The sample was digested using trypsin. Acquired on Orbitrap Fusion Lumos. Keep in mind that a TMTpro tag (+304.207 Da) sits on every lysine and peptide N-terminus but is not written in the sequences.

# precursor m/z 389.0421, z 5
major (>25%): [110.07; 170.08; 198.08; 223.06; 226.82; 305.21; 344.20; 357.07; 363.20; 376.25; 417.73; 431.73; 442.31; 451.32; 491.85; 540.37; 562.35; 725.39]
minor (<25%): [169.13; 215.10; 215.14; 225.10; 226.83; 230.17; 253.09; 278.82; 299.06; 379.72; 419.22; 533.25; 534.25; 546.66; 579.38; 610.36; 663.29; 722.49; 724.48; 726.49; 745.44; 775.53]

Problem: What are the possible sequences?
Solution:
1) APHDHPVKK: 0.99

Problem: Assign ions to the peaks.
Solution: 110.07 imm(H), 225.10 internal HD-CO, 253.09 internal HD, 305.21 cleaved tag, 363.20 b4++, 376.25 b1+, 431.73 b5++, 442.31 y2++, 451.32 y1+, 491.85 y3++, 540.37 y4++, 610.36 b3+, 725.39 b4+

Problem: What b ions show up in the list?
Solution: b1, b3, b4 and b5.

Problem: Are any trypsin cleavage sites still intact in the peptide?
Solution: Missed cleavages: 1; C-terminal to K8.